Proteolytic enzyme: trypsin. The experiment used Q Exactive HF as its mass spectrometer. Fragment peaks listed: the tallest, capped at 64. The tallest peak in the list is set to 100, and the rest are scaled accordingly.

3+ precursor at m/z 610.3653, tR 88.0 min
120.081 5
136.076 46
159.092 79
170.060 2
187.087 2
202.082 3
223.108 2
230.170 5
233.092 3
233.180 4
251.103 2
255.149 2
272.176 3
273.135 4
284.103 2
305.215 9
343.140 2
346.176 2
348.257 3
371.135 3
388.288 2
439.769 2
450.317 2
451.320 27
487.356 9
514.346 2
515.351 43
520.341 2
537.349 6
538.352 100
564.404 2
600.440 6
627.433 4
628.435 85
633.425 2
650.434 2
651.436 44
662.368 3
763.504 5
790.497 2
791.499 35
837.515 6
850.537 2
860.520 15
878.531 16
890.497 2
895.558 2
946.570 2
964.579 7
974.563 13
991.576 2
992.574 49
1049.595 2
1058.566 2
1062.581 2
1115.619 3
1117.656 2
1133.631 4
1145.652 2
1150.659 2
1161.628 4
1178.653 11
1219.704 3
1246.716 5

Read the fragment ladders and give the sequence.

For precursor m/z 610.3653 and charge 3+: neutral mass 1828.074 Da.

y series (read from the C-terminus; start 19.018, water plus a proton):
y1 451.320: +432.302 = K(+304.21)
y2 538.352: +87.032 = S
y3 651.436: +113.084 = L/I
y4 837.515: +186.079 = W
Subtract the last y ion from the whole peptide (MH+): 991.57 = an unread stretch

b series | from N-terminus | start H+ (1.007):
b2 515.351: +514.344 = a gap, perhaps L/I + P, after taking off the terminal +304.21
b3 628.435: +113.084 = L/I
b4 791.499: +163.064 = Y
b5 878.531: +87.032 = S
b6 992.574: +114.043 = N
b7 1178.653: +186.079 = W
Step from the last b ion to MH+ less water: 632.42 = an unread stretch

Sequence with mass gaps: [514.344 Da]LYSNWLSK[TMTpro]. Mass does not tell L from I, so L stands for either.

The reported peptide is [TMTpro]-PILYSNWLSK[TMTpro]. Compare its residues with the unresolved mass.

- [TMTpro]-PI: calculated 514.344, observed 514.344
The whole peptide comes to 1828.074 Da, against 1828.074 measured.

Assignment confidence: confident
Fragment matches:
136.08 immonium Y
159.09 immonium W
202.08 int(SN)
223.11 int(YS-CO)
233.09 int(YS-H2O)
251.10 int(YS)
305.22 intact tag
451.32 y1
487.36 a2
515.35 b2
520.34 y2-H2O
538.35 y2
600.44 a3
628.44 b3
633.43 y3-H2O
651.44 y3
763.50 a4
791.50 b4
837.52 y4
850.54 a5
860.52 b5-H2O
878.53 b5
964.58 a6
974.56 b6-H2O
992.57 b6
1150.66 a7
1161.63 b7-NH3
1178.65 b7